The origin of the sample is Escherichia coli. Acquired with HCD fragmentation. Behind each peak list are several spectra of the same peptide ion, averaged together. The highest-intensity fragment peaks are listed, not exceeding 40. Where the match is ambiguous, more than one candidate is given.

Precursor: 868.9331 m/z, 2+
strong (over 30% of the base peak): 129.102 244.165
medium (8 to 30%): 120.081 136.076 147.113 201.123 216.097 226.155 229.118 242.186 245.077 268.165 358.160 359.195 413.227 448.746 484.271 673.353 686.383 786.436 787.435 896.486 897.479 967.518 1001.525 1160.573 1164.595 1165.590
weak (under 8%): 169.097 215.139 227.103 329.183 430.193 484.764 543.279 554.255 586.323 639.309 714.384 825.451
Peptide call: DIF(+0.98)SLTNEEVQELAK, low
Marked peaks: 129.102 y1-18, 120.081 imm. F, 229.118 b2, 201.123 a2, 147.113 y1, 1160.573 y10